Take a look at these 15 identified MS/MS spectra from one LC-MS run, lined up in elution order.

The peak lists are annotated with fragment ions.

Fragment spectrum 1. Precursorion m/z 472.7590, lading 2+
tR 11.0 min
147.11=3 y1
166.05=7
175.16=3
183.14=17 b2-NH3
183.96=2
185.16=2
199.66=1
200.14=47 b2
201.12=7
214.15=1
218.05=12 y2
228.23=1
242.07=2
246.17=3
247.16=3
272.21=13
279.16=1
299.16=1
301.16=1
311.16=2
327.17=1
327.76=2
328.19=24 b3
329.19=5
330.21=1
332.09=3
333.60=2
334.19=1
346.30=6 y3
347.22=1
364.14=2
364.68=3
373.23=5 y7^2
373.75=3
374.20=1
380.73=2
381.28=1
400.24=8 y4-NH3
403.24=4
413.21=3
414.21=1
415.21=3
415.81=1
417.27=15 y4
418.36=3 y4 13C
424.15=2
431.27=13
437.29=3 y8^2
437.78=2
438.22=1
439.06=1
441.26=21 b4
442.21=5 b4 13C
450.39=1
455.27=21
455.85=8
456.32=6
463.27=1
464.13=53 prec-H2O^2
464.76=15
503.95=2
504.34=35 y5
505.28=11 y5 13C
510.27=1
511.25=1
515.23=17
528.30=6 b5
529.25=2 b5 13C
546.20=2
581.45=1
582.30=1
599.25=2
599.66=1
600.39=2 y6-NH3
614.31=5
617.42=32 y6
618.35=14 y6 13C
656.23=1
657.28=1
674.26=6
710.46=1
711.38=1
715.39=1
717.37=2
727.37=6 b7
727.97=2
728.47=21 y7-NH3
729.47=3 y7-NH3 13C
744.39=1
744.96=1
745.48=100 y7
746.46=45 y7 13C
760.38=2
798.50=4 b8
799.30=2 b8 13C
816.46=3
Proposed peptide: AQQLSAQAK (99%)
Theoretical neutral mass: 943.5087 Da | Cleavages seen: 8 of 8 | Precursor neutral mass: 943.503 Da | Residues whose order the peaks leave open: none

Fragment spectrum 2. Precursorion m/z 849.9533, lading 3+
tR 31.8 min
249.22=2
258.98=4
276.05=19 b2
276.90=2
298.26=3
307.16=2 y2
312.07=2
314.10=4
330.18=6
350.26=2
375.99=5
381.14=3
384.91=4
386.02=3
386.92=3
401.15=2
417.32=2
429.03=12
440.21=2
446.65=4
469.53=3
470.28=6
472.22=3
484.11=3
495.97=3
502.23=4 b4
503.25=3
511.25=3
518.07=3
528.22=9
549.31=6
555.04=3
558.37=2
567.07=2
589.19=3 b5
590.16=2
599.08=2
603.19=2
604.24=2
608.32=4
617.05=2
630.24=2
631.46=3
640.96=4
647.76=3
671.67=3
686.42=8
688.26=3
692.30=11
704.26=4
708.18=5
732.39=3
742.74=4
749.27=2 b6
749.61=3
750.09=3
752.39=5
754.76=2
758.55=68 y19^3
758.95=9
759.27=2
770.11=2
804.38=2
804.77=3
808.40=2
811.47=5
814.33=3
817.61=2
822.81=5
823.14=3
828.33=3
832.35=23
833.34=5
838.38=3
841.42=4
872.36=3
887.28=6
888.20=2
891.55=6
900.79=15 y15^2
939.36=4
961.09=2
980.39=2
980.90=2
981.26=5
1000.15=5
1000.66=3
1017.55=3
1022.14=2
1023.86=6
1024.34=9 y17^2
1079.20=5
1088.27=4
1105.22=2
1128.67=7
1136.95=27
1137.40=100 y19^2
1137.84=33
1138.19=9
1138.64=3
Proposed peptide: DC[Carbamidomethyl]PESC[Carbamidomethyl]GVC[Carbamidomethyl]TTGC[Carbamidomethyl]M[Oxidation]DHDENC[Carbamidomethyl]K (90%)
Theoretical neutral mass: 2546.8535 Da | Cleavages seen: 5 of 20 | Precursor neutral mass: 2546.838 Da | Residues whose order the peaks leave open: D1-C2, P3-E4, G7-N19, C20-K21

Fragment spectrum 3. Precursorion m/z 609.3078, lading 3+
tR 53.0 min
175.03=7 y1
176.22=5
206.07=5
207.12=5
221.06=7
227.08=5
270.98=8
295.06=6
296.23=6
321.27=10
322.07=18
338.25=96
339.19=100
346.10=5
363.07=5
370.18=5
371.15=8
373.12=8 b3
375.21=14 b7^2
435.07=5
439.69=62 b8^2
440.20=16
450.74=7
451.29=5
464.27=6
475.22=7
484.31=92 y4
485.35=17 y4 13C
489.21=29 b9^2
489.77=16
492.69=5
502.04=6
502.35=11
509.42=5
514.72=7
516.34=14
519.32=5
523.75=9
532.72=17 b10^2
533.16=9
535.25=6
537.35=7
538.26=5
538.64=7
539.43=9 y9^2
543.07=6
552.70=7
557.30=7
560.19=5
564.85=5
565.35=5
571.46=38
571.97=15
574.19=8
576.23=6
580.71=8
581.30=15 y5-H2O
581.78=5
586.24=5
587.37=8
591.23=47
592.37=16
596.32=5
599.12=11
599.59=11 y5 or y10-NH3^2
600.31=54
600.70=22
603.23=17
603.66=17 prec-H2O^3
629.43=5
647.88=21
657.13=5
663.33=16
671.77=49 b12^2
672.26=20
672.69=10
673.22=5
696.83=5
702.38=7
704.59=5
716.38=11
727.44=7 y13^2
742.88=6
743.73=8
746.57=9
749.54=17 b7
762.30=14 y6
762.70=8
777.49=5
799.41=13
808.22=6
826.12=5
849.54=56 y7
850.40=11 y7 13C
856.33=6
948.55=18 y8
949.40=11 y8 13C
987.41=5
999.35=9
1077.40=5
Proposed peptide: TDRPAAHEVSYDPLVR (99%)
Theoretical neutral mass: 1824.9119 Da | Cleavages seen: 7 of 15 | Precursor neutral mass: 1824.902 Da | Residues whose order the peaks leave open: T1-R3, P4-H7, Y11-D12, P13-V15

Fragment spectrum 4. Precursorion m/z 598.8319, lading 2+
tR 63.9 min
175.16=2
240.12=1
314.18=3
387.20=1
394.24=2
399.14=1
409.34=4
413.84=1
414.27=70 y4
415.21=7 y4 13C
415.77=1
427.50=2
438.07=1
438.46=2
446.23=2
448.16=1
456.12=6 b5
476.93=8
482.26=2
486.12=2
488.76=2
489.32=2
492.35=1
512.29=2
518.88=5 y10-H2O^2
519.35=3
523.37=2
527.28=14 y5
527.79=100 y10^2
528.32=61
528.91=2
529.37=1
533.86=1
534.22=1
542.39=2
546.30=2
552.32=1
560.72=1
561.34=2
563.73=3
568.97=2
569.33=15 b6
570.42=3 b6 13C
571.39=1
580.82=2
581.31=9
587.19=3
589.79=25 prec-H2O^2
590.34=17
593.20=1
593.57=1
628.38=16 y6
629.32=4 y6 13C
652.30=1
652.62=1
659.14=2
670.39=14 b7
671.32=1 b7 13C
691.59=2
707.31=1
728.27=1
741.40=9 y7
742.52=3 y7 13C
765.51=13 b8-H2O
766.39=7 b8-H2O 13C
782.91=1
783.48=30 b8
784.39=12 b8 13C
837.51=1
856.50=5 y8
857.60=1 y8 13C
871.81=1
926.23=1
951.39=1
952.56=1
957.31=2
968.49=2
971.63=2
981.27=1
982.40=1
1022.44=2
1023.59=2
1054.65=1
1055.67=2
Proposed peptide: AAPTDLTIPAAR (99%)
Theoretical neutral mass: 1195.6561 Da | Cleavages seen: 6 of 11 | Precursor neutral mass: 1195.649 Da | Residues whose order the peaks leave open: P3-T4, P9-R12

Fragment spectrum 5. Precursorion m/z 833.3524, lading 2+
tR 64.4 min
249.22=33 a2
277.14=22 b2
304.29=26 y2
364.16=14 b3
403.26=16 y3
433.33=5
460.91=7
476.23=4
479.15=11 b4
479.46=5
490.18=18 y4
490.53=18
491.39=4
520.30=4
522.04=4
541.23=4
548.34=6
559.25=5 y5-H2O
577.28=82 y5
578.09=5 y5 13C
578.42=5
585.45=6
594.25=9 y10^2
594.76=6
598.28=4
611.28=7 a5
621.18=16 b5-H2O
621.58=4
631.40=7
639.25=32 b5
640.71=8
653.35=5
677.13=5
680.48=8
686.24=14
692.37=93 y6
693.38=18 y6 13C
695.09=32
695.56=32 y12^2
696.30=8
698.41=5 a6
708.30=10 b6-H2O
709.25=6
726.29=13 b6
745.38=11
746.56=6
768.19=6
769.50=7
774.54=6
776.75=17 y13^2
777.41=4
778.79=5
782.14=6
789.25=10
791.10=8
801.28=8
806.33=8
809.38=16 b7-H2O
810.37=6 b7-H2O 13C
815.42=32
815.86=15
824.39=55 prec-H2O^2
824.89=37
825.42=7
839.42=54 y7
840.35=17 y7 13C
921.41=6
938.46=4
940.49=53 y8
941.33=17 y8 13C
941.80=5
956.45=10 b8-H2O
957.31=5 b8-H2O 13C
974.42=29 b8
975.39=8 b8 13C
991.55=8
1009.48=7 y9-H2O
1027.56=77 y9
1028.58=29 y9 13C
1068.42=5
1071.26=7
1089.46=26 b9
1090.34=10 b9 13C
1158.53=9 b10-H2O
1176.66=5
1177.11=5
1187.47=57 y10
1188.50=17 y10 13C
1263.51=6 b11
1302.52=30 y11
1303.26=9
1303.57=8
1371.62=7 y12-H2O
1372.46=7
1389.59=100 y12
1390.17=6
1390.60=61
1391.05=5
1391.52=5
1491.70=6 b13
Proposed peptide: LYSDC[Carbamidomethyl]STFDSSVER (99%)
Theoretical neutral mass: 1664.6988 Da | Cleavages seen: 13 of 13 | Precursor neutral mass: 1664.690 Da | Residues whose order the peaks leave open: none

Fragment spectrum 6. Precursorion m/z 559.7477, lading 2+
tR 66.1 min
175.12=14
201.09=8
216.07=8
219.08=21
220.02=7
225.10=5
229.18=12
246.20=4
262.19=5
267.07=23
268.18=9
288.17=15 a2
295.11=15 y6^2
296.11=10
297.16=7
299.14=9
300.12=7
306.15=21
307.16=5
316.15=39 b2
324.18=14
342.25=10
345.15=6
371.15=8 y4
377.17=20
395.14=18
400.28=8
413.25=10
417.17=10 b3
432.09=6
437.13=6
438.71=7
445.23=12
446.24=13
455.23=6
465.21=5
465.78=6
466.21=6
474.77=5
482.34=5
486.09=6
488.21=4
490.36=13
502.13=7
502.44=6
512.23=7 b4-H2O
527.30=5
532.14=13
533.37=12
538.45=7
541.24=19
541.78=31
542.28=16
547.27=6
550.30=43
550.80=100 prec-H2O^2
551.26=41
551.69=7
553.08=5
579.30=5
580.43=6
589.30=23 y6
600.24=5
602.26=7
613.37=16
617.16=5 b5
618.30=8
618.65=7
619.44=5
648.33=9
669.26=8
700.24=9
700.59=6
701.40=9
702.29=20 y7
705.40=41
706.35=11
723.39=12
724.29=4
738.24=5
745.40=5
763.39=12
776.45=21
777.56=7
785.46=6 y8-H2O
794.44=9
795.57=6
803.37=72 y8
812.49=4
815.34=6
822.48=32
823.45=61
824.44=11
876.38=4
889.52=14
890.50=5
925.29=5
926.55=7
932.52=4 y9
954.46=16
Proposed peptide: WETLSMAHSG (99%)
Theoretical neutral mass: 1117.4862 Da | Cleavages seen: 6 of 9 | Precursor neutral mass: 1117.481 Da | Residues whose order the peaks leave open: A7-G10

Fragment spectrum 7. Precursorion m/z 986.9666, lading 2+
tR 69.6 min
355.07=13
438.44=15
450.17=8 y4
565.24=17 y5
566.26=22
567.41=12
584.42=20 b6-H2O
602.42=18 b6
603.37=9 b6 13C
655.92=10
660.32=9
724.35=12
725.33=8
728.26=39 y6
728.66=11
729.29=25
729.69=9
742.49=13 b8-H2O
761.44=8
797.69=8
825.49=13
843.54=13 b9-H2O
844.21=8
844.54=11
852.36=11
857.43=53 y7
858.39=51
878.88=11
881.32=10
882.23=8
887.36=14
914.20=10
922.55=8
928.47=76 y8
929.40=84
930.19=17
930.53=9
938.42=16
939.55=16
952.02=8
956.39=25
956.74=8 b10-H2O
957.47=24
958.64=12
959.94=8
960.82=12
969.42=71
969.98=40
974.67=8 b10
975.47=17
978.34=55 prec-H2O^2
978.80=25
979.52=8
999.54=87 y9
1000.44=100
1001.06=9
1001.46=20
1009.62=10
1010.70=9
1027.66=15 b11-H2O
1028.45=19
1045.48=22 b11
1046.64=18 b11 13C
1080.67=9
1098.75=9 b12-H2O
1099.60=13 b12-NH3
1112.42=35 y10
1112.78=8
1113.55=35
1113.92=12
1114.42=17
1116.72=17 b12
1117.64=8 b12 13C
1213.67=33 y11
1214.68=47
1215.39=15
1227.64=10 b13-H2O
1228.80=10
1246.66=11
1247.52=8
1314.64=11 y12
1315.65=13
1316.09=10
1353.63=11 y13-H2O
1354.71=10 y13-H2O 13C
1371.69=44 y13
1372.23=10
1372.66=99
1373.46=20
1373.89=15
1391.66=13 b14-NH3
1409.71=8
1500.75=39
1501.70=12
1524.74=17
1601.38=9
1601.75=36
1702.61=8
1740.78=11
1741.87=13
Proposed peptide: LSATTQGTTLAAEYDTDSK (99%)
Theoretical neutral mass: 1971.9273 Da | Cleavages seen: 10 of 18 | Precursor neutral mass: 1971.919 Da | Residues whose order the peaks leave open: L1-Q6, T16-K19

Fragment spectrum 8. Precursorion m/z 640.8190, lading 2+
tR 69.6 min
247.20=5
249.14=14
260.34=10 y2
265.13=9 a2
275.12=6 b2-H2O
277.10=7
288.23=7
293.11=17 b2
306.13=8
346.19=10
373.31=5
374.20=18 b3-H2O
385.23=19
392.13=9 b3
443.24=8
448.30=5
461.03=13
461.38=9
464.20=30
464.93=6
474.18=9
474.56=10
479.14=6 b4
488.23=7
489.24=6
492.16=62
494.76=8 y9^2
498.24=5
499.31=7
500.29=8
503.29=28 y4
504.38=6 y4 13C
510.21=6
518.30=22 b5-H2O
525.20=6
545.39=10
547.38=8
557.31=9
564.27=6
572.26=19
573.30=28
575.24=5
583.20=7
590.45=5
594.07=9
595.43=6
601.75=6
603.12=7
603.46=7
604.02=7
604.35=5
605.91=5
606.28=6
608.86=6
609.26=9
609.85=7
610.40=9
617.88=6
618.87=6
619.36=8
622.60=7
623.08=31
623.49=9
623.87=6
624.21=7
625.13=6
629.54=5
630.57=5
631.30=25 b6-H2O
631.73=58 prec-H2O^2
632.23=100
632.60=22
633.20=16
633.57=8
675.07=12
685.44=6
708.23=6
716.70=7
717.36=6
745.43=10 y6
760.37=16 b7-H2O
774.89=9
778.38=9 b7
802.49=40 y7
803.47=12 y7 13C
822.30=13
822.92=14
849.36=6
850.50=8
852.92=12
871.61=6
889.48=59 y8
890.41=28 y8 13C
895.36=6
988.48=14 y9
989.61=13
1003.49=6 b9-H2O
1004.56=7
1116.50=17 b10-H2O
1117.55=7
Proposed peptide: EYVSGLEDQIK (99%)
Theoretical neutral mass: 1279.6296 Da | Cleavages seen: 6 of 10 | Precursor neutral mass: 1279.623 Da | Residues whose order the peaks leave open: E1-Y2, L6-E7, D8-Q9, I10-K11

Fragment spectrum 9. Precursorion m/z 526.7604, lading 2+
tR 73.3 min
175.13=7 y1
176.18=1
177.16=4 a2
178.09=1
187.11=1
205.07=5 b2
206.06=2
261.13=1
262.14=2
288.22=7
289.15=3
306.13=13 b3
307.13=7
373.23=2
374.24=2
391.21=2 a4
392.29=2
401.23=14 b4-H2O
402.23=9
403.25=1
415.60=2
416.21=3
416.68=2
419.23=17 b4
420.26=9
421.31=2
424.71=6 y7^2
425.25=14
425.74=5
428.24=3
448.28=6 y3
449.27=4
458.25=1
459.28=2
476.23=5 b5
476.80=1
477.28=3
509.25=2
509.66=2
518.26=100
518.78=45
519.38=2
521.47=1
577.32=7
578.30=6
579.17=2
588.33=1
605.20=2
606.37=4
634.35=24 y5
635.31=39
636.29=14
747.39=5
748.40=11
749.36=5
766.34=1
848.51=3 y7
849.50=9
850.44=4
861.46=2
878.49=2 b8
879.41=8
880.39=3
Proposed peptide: GFTLGEC[Carbamidomethyl]IR (99%)
Theoretical neutral mass: 1051.5121 Da | Cleavages seen: 6 of 8 | Precursor neutral mass: 1051.506 Da | Residues whose order the peaks leave open: G1-F2, C7-I8

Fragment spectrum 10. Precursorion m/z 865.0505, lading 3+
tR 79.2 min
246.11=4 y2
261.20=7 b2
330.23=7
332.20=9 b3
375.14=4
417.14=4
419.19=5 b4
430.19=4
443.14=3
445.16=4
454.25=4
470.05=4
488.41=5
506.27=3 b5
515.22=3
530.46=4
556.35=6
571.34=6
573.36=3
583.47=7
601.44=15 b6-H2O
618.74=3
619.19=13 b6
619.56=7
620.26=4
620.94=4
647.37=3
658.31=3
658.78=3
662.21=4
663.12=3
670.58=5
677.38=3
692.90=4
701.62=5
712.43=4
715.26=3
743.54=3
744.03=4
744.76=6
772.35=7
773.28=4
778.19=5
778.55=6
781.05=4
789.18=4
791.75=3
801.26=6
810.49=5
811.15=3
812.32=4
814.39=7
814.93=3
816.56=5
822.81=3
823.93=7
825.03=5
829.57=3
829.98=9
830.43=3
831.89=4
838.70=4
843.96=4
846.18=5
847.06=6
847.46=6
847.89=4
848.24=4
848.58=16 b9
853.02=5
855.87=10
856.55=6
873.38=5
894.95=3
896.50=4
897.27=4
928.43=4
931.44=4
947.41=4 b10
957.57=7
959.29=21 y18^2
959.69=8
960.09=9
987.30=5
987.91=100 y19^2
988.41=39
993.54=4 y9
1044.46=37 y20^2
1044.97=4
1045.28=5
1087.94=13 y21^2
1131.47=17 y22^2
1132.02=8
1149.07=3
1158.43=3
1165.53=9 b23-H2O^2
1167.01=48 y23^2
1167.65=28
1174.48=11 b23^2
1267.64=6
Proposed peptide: FLASSIGGDVC[Carbamidomethyl]YGEGSYHSSTGDVK (99%)
Theoretical neutral mass: 2592.1438 Da | Cleavages seen: 10 of 24 | Precursor neutral mass: 2592.130 Da | Residues whose order the peaks leave open: F1-L2, G8-D9, C11-S16, Y17-D23, V24-K25

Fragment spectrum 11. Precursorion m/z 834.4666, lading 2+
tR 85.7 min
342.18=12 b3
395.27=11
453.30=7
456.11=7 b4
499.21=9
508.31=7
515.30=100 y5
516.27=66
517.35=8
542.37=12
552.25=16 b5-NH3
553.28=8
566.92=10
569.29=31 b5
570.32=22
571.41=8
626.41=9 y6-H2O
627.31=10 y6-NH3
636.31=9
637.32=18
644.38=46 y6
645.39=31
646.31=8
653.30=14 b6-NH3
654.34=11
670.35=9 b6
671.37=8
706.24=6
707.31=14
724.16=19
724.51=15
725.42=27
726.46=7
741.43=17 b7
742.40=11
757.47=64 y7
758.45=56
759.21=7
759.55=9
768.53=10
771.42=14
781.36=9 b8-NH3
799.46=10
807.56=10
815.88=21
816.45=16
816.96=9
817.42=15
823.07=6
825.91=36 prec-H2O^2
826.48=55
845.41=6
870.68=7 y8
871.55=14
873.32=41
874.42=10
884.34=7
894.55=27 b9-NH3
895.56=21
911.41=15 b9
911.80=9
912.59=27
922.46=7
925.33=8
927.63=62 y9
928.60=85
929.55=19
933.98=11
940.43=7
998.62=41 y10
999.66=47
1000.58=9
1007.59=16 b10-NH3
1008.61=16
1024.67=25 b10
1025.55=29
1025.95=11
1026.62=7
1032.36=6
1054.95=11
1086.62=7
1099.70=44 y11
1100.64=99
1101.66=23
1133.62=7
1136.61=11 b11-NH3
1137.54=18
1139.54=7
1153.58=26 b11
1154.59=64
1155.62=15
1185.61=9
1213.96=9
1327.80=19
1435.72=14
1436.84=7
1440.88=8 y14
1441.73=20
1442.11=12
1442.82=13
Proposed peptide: VQNNLTAGIIEPALSK (99%)
Theoretical neutral mass: 1666.9254 Da | Cleavages seen: 10 of 15 | Precursor neutral mass: 1666.919 Da | Residues whose order the peaks leave open: V1-Q2, P12-K16

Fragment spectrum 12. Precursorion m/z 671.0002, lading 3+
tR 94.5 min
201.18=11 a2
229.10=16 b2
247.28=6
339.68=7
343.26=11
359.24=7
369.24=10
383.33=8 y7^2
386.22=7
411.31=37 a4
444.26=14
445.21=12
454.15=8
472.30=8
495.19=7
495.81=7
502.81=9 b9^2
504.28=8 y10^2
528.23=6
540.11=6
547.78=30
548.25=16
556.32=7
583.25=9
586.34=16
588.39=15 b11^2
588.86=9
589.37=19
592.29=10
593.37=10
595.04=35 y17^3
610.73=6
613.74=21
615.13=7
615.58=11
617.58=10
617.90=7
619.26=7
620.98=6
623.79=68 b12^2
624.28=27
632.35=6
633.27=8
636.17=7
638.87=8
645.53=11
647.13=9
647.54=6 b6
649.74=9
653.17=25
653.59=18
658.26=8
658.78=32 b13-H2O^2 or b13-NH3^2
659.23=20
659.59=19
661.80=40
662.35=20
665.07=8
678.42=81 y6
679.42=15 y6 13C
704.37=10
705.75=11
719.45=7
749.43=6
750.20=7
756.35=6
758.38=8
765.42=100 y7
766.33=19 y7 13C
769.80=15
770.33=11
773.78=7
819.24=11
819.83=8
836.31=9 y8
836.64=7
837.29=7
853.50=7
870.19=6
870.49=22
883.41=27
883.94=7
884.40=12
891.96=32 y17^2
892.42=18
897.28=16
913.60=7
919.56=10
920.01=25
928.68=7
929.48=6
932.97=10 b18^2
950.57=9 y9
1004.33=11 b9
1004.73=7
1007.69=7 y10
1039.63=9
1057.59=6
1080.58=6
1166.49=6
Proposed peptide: DLPLHAPMEGNASPFSSLK (90%)
Theoretical neutral mass: 2009.9881 Da | Cleavages seen: 8 of 18 | Precursor neutral mass: 2009.979 Da | Residues whose order the peaks leave open: D1-L2, P3-A6, P7-E9, P14-L18

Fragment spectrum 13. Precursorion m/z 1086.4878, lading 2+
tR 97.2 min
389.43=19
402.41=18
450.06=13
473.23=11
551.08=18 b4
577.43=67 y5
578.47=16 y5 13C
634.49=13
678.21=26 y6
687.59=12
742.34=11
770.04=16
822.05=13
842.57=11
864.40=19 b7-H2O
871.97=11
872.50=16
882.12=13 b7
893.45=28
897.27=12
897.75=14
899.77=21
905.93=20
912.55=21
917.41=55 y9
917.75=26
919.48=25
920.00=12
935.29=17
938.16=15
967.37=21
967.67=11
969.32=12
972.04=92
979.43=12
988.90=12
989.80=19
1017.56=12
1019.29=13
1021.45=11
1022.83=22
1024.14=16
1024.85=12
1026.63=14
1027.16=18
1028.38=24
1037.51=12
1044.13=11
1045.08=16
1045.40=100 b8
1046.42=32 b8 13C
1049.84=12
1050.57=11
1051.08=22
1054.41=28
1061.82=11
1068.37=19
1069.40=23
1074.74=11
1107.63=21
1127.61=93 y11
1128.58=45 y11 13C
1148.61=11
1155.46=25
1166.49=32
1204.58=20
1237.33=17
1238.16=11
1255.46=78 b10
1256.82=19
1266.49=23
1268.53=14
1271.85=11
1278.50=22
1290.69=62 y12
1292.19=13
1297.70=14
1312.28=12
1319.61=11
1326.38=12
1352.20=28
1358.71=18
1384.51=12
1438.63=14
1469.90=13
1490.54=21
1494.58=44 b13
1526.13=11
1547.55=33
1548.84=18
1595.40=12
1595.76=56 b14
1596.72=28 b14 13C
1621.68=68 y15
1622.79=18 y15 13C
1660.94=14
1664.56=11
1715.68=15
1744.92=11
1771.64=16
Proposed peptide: TC[Carbamidomethyl]EC[Carbamidomethyl]PSFYPLPAATPGFEK (90%)
Theoretical neutral mass: 2170.9704 Da | Cleavages seen: 6 of 18 | Precursor neutral mass: 2170.961 Da | Residues whose order the peaks leave open: T1-C4, P5-F7, P9-L10, P11-A13, P15-K19

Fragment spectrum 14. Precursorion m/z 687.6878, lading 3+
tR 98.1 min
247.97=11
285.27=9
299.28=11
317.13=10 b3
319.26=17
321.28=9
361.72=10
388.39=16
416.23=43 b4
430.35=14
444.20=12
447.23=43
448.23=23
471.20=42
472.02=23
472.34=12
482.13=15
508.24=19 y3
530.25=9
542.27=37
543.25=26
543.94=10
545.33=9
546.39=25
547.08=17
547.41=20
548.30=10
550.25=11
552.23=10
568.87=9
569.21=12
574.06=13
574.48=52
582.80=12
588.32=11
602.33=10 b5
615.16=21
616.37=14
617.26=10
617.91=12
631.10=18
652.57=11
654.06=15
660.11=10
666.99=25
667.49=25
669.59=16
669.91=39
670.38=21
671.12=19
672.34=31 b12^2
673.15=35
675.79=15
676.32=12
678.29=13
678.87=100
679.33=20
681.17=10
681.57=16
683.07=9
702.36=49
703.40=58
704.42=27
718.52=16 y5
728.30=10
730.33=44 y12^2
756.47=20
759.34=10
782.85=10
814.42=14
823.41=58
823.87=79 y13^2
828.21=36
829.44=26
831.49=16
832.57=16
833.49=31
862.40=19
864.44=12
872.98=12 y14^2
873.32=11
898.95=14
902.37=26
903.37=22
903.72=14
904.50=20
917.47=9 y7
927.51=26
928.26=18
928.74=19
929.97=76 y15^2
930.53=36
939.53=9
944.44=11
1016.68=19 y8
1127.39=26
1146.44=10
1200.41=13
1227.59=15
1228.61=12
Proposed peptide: TTNVWETVNVAKPLWM[Oxidation]R (98%)
Theoretical neutral mass: 2060.0513 Da | Cleavages seen: 8 of 16 | Precursor neutral mass: 2060.042 Da | Residues whose order the peaks leave open: E6-N9, A11-K12, P13-L14, W15-R17

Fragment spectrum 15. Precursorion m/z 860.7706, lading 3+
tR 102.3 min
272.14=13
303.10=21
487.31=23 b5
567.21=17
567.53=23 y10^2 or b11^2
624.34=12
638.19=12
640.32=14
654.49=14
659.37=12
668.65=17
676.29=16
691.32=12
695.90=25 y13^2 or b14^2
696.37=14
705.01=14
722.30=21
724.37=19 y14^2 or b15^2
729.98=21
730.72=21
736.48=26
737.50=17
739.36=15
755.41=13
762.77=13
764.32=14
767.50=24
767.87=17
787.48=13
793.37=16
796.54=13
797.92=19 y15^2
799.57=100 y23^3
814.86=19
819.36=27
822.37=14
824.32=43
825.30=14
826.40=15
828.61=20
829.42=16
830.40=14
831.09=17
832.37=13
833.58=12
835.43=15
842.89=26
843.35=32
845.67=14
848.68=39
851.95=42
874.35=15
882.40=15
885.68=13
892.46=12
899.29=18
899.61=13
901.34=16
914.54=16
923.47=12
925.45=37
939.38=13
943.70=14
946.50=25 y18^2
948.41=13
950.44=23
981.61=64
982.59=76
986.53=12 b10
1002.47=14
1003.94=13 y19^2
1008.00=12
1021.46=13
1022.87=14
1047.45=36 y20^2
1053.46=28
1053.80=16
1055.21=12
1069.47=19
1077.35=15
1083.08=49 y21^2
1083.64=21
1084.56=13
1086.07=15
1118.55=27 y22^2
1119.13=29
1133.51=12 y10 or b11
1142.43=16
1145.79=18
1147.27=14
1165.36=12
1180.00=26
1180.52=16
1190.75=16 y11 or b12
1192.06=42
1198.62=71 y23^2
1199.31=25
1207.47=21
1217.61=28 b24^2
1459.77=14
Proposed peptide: AIC[Carbamidomethyl]AASDAILFGSIGGPVEEQHLPK (90%)
Theoretical neutral mass: 2579.3054 Da | Cleavages seen: 8 of 24 | Precursor neutral mass: 2579.290 Da | Residues whose order the peaks leave open: A1-I2, A8-L10, F11-P24

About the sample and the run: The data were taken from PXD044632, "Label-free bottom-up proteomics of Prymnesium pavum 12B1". The biological material was derived from Prymnesium parvum. Conditions of this sample: strain: 12B1; material: lyophilized cell pellet; extract: tryptic peptides (urea/SDS lysate). The digestion used trypsin. The peptide ions were fragmented by CID; the mass spectrometer was Orbitrap Fusion. Fragment tolerance: 0.5 m/z.